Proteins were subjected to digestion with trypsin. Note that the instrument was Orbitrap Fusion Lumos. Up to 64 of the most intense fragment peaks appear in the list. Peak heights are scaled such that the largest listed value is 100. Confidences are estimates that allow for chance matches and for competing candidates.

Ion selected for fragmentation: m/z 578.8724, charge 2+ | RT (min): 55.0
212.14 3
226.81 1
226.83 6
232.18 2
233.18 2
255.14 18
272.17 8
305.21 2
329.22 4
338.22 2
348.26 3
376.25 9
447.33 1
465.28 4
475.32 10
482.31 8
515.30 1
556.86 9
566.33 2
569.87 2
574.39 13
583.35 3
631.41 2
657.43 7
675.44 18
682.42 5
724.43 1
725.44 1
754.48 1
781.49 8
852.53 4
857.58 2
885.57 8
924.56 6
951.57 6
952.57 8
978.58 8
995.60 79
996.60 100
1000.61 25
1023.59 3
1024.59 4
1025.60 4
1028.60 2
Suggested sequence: (+304.21)-AVVTPLPR - high, 99%
Mods: a TMTpro tag on the N-terminus | Formula: C47[13C]7H94N12[15N]2O13 | Calculated monoisotopic mass: 1155.7300 Da | Precursor error: +0.2 ppm | Share of listed intensity explained: 32% | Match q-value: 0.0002 | Measured neutral mass: 1155.730 Da | Stretches of unproven order: P5-L6, P7-R8
Marked peaks: 255.14 [y(2)-NH3]; 675.44 [b(4)]; 574.39 [b(3)]; 475.32 [b(2)]; 376.25 [b(1)]; 885.57 [b(6)]; 482.31 [y(4)]; 781.49 [y(7)]; 272.17 [y(2)]; 657.43 [b(4)-H2O]; 682.42 [y(6)]; 465.28 [y(4)-NH3]; 583.35 [y(5)]; 348.26 [a(1)]; 305.21 [cleaved tag]; 857.58 [a(6)]; 566.33 [y(5)-NH3]; 569.87 [precursor-H2O²⁺]; 447.33 [a(2)]; 754.48 [b(5)-H2O]